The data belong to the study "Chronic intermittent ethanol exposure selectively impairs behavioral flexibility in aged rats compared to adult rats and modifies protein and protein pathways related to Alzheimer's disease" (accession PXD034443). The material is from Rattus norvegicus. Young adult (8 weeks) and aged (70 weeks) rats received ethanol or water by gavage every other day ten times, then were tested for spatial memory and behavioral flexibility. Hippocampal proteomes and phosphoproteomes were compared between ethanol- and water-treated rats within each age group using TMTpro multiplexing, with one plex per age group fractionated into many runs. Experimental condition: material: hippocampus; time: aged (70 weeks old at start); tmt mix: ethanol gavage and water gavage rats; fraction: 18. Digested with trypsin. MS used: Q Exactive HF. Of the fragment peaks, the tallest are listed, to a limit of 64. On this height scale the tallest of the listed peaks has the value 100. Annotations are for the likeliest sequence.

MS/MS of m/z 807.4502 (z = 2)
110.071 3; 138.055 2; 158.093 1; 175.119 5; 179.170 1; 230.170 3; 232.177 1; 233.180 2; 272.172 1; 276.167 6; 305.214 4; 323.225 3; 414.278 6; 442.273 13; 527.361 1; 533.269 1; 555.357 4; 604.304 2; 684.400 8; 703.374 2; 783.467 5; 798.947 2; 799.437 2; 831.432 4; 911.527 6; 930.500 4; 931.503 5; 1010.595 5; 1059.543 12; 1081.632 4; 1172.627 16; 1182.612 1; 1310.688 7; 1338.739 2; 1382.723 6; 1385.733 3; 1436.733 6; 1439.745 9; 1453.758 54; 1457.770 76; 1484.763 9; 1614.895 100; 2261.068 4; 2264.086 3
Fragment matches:
- y10, 1172.63
- b1, 442.27
- y9, 1059.54
- b3, 684.40
- y2, 276.17
- b5, 911.53
- a1, 414.28
- b6, 1010.60
- b4, 783.47
- y1, 175.12
- b2, 555.36
- y8, 930.50
- intact tag, 305.21
- b7, 1081.63
- y7, 831.43
- imm H, 110.07
- y5, 604.30
- y6, 703.37
- b9, 1338.74
- a2, 527.36
- y4, 533.27
- y1-17, 158.09
ID: [+304.2071]-HIEVQVAQETR
Match confidence: almost certain
Not ruled out: none
Modified residues: a TMTpro tag on the N-terminus
Formula: C63[13C]7H117N19[15N]2O22
Monoisotopic mass: 1612.8858 Da
Precursor error: +0.1 ppm
Cleavages seen: 9 of 10
Organism: Rattus norvegicus
Neutral mass: 1612.886 Da